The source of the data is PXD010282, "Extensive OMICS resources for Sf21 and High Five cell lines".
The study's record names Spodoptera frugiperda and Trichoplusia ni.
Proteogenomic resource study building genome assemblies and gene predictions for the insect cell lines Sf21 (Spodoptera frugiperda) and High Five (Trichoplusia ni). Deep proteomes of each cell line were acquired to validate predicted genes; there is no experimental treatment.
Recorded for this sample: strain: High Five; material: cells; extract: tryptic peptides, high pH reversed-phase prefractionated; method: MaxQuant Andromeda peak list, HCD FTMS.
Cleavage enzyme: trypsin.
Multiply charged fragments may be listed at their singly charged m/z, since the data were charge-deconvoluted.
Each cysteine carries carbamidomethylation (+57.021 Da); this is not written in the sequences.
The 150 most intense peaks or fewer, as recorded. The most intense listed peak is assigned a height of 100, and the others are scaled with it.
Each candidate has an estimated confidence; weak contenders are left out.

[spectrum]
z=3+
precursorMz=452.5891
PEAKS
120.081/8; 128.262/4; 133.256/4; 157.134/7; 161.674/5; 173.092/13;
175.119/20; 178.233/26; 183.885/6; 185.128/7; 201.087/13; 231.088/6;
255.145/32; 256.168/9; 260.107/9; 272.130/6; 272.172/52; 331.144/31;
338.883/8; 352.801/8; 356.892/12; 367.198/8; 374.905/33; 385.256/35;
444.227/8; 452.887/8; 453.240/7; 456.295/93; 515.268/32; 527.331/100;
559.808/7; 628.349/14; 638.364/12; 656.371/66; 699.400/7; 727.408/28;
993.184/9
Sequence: MQALALAEAALPR isolated at M+1, fairly high, 90%
Mods: none | Molecular formula: C59H103N17O17S | Calculated mass: 1353.7439 Da | Measured neutral mass: 1354.745 Da (M+1 peak) | Residues whose order the peaks leave open: M1-Q2
Peak annotations:
- 175.119: y1
- 272.172: y2
- 385.256: y3
- 456.295: y4
- 527.331: y5
- 656.371: y6
- 727.408: y7
- 260.107: b2
- 331.144: b3
- 444.227: b4
- 515.268: b5
- 628.349: b6
- 255.145: y2-NH3
- 638.364: y6-H2O
- 157.134: internal AL-CO
- 173.092: internal AE-CO
- 185.128: internal AL
- 201.087: internal AE
- 256.168: internal ALA